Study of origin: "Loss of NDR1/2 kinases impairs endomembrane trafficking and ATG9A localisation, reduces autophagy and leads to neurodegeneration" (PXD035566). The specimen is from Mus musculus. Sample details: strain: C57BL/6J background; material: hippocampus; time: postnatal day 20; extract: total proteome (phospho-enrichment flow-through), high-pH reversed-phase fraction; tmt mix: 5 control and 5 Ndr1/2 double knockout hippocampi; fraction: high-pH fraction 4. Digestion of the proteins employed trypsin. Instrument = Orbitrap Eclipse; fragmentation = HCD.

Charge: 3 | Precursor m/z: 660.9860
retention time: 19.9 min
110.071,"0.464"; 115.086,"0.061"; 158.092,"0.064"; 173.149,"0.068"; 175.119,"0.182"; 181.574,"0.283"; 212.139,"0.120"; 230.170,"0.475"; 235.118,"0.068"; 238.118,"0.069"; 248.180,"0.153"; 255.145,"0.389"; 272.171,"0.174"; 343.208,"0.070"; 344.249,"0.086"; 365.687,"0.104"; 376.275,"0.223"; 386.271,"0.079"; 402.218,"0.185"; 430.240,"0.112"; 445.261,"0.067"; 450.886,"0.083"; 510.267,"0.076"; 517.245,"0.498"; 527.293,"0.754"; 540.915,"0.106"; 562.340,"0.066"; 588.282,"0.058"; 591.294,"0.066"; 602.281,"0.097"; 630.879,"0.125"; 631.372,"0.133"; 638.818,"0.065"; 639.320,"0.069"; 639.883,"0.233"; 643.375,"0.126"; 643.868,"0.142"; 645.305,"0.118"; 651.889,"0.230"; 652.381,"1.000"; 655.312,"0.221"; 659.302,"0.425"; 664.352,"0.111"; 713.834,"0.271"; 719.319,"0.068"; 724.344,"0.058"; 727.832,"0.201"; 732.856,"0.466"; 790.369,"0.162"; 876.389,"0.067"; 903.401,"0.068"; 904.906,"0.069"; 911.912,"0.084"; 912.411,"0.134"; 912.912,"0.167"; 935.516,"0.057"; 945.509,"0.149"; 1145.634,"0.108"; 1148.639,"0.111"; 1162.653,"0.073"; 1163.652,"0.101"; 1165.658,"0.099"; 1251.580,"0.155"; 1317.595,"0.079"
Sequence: (+229.16)-GDDGRGGGSGGTNHPSAPR
Confidence: high
Error: +0.1 ppm | Matched intensity: 51% | Source protein: Protein PRRC2A (Prrc2a, Q7TSC1) | Neutral mass: 1979.936 Da
Peak assignments:
175.119	y1 +R
272.171	y2 +P
343.208	y3 +A
430.240	y4 +S
527.293	y5 +P
664.352	y6 +H
1251.580	y14
732.856	y16++ +GR
790.369	y17++ +D
402.218	b2 +(+229.16)-GD
517.245	b3 +D
365.687	b5++ +GR
602.281	b12++
1317.595	b13 +N
659.302	b13++
727.832	b14++ +H
158.092	y1-NH3
255.145	y2-NH3
510.267	y5-NH3
724.344	y16-NH3++
719.319	b14-NH3++
655.312	prec-NH3+++
235.118	internal HP
110.071	Imm-H
230.170	cleaved tag